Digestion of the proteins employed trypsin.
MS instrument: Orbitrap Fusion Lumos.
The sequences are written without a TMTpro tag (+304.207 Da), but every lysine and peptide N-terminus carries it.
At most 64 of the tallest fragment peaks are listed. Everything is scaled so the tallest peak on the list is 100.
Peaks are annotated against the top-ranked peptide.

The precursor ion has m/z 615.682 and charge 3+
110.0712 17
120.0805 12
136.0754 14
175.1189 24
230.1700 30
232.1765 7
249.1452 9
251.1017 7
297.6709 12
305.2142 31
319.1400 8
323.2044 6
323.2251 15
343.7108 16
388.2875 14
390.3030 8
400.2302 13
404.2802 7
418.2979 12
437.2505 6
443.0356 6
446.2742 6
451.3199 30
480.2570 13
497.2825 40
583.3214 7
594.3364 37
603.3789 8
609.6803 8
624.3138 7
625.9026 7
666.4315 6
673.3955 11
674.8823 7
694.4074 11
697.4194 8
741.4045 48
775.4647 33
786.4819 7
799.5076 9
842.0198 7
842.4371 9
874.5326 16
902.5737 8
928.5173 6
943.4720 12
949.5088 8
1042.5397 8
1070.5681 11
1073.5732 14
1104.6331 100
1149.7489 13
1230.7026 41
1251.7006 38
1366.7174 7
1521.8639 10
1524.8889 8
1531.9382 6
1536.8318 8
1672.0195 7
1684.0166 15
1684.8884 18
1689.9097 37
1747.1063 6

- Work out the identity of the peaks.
  175.1189	y1 +R
400.2302	y4 +PAG
497.2825	y5 +P
249.1452	y5++
594.3364	y6 +P
297.6709	y6++
741.4045	y7 +F
943.4720	y9 +SD
1042.5397	y10 +V
902.5737	b5
1104.6331	b7 +SD
1251.7006	b8 +F
674.8823	b9++ +P
480.2570	y5-NH3
1366.7174	y13-H2O
673.3955	b3-NH3
786.4819	b4-NH3
609.6803	parent-H2O+++
120.0805	imm. F
305.2142	cleaved tag

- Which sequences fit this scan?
  RQTLVSDFPPPAGR
Estimated probability: 0.99

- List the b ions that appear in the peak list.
  b5, b7, b8 and b9.